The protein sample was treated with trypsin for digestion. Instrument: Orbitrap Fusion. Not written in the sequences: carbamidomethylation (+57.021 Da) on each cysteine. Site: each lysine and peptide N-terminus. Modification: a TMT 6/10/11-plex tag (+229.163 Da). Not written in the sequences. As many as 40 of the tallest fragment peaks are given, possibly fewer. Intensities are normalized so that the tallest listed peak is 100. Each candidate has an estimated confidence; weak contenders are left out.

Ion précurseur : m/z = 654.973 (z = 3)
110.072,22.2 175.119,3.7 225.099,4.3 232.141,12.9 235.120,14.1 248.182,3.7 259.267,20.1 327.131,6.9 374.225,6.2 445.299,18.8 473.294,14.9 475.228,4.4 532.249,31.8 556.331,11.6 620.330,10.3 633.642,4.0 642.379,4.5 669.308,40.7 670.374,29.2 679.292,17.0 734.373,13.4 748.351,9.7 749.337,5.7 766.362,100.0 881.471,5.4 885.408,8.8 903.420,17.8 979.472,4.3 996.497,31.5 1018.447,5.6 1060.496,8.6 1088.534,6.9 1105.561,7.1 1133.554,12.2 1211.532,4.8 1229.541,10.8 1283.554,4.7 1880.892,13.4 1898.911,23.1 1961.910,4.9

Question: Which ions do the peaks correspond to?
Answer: y1 at 175.12, y2 at 232.14, y5 at 475.23, y6 at 532.25, y7 at 669.31, y8 at 766.36, y9 at 903.42, y10 at 1018.45, y12 at 1229.54, b2 at 374.23, b3 at 473.29, b4 at 620.33, b5 at 734.37, b8 at 1060.50, y8-H2O at 748.35, y8-NH3 at 749.34, y9-H2O at 885.41, y12-H2O at 1211.53, b4-CH4SO at 556.33, b5-CH4SO at 670.37, b7-CH4SO at 881.47, b8-CH4SO at 996.50, b9-CH4SO at 1133.55, a3 at 445.30, parent-CH4SO^3 at 633.64, HP internal at 235.12, PND internal at 327.13, immonium H at 110.07

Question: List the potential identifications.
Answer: GSVM[+15.9949]NPNDHPHGGGEGR (0.99)

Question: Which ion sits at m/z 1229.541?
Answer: The identity of the m/z 1229.541 peak is y12: the last 12 residues (PNDHPHGGGEGR), charge 1+.